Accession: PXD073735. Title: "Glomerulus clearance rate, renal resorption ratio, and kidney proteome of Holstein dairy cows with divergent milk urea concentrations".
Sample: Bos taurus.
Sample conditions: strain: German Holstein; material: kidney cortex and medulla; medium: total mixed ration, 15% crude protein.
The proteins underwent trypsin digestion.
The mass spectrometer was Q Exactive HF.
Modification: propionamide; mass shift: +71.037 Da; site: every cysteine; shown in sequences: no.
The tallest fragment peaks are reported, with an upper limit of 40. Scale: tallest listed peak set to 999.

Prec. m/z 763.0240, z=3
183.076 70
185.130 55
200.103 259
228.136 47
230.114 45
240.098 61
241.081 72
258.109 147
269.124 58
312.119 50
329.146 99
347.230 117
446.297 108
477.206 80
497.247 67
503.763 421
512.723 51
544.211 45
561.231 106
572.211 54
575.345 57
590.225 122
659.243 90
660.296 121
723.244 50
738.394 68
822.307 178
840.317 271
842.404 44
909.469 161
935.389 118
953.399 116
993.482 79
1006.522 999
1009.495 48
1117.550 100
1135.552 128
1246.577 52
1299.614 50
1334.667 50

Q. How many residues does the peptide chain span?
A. The peptide is 21 residues long.

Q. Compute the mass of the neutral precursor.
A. That works out to 2286.050 Da: (m/z − 1.00728) × 3.

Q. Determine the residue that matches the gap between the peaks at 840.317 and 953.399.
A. The step is 113.082; leucine or isoleucine (L/I) has residue mass 113.084 and matches it.

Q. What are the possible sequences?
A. N[+0.9840]GSCGVSYIAQEPGNYEVSIK, 0.98

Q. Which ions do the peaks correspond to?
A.
  185.130 internal IA
  200.103 internal AQ
  230.114 internal QE-28
  240.098 internal QE-18
  258.109 internal QE
  269.124 internal PGN
  329.146 internal AQE
  347.230 y(3)
  446.297 y(4)
  503.763 y(9)^2+
  561.231 internal PGNYE
  572.211 b(6)-18
  575.345 y(5)
  590.225 b(6)
  659.243 b(7)-18
  660.296 internal PGNYEV
  738.394 y(6)
  822.307 b(8)-18
  840.317 b(8)
  909.469 y(8)
  935.389 b(9)-18
  953.399 b(9)
  1006.522 y(9)
  1117.550 y(10)-18
  1135.552 y(10)
  1246.577 y(11)-17
  1334.667 y(12)

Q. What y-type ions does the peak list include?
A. y3, y4, y5, y6, y8, y9, y10 and y12.

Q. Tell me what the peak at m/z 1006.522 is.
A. The ion observed at m/z 1006.522 is y(9). It represents the last 9 residues (PGNYEVSIK), charge 1+.

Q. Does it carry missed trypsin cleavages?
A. There are none.

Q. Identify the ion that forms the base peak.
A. The peak at m/z 1006.522 is y(9): the last 9 residues (PGNYEVSIK), charge 1+.